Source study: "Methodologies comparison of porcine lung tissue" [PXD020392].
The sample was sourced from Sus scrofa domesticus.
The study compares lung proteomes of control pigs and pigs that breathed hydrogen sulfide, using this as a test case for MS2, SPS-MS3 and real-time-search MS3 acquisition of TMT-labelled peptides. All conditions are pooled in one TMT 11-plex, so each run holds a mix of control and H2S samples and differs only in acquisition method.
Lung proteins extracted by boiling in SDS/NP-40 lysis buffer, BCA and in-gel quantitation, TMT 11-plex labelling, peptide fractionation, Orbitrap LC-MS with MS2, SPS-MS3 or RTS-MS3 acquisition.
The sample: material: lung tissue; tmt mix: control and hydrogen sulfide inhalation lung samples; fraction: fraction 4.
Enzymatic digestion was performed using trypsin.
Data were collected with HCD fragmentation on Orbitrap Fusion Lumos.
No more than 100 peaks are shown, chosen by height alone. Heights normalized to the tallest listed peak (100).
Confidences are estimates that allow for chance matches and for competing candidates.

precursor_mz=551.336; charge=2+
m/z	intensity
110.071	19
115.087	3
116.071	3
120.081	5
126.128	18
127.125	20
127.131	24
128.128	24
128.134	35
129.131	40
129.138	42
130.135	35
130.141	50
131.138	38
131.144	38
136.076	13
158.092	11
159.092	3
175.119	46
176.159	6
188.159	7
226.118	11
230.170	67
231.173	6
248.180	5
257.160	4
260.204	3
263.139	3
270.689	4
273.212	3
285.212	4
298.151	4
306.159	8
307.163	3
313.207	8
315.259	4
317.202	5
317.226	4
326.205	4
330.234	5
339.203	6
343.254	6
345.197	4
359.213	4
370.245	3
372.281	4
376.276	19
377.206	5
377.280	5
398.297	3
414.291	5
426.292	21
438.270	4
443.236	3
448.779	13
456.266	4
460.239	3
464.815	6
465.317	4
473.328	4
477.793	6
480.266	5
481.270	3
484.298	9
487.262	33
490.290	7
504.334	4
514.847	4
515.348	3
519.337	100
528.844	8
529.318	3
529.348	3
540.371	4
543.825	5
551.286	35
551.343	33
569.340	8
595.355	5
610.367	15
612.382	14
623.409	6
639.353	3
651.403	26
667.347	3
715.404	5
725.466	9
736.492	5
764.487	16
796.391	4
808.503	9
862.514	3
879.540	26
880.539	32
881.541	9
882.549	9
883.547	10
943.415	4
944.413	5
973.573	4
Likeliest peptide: (tmt)-M(ox)LPQLVR
Match probability: 0.90
Next best: n/a
Mods: a TMT 6/10/11-plex tag on the N-terminus and oxidation on M1
Chemical formula: C46[13C]4H89N12[15N]O12S
Calculated monoisotopic mass: 1100.6579 Da
Share of listed intensity explained: 57%
Bond coverage: 4 of 6
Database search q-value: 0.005
Precursor neutral mass: 1100.657 Da
Order not shown by the fragments: P3-Q4, L5-V6
Assignments: reporter 126.128; reporter 127.125; reporter 127.131; reporter 128.128; reporter 128.134; reporter 129.131; reporter 129.138; reporter 130.135; reporter 130.141; reporter 131.138; reporter 131.144; y1-NH3 158.092; y1 175.119; whole tag 230.170; whole tag 13C 231.173; y2-NH3 257.160; y3-NH3 370.245; b1 377.206; b2-CH4SO 426.292; b2 490.290; precursor-CH4SO++ 519.337; y5-NH3 595.355; y5 612.382; b4-CH4SO 651.403; b4 715.404; y6 725.466; b5-CH4SO 764.487